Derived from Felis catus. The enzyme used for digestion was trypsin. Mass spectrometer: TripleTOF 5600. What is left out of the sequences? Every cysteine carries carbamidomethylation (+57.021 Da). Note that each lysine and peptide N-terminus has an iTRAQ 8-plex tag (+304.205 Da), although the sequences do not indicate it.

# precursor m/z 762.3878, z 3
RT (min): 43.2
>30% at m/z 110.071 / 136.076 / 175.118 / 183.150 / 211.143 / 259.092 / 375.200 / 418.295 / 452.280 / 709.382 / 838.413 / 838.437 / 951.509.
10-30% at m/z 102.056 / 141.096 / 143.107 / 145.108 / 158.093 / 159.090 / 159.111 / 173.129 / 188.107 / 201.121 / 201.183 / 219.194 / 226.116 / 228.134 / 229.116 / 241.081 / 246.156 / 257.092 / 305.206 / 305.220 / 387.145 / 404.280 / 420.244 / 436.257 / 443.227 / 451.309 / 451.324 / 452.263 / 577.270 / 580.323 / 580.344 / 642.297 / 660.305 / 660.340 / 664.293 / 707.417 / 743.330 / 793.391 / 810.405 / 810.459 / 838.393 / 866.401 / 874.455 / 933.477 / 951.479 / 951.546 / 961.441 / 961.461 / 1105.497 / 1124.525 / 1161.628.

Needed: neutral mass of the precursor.
The calculation (m/z − 1.00728) × 3 returns 2284.142 Da.

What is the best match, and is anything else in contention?
FQEELPLYSLPSSDEAR (secure, 99%)

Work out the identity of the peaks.
102.056 E immonium, 136.076 Y immonium, 158.093 y1-NH3, 175.118 y1, 246.156 y2, 375.200 y3, 452.280 b1, 580.344 b2, 664.293 y6, 709.382 b3, 743.330 y7-H2O, 838.437 b4, 951.509 b5, 961.461 y9, 1124.525 y10

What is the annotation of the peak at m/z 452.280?
m/z: 452.280 | Ion: b1 | Description: the first residue (F), charge 1+

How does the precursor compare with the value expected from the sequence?
Computed m/z 762.3916, giving -5.0 ppm error.

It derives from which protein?
UEV domain-containing protein (UEVLD, A0ABI7YI80), residues 137 to 153.

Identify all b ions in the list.
b1, b2, b3, b4 and b5.